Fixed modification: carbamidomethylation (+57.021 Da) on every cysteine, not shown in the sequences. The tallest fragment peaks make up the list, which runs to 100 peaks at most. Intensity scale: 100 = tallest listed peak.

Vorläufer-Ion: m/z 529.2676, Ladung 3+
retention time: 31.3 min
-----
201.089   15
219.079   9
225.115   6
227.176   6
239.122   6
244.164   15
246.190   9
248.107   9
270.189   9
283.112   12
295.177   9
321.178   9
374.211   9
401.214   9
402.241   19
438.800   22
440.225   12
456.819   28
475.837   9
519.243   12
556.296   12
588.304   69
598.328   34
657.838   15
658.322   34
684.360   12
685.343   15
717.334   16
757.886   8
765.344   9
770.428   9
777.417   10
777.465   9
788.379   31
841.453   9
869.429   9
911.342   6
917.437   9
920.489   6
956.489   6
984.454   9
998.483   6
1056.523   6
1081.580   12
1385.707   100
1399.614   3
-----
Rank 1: AEAQRIEAEGELNR
How sure: confident, 99%
Modified residues: none | Elemental formula: C64H108N22O25 | Precursor error: -2.9 ppm | Matched intensity: 46% | Backbone bonds with an ion: 8 of 13 | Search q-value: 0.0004
Ions assigned: {"b2": 201.09, "internal-RI": 270.19, "y3": 402.24, "b10-H2O²⁺": 519.24, "y5": 588.30, "y11²⁺": 657.84, "y12-H2O²⁺": 684.36, "y13²⁺": 757.89, "y7": 788.38, "a8": 841.45, "b8": 869.43, "y8": 917.44, "b9": 998.48, "y12": 1385.71}

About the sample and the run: Organism(s): Oncorhynchus mykiss. Protein digestion was performed with trypsin. Mass spectrometer: TripleTOF 5600.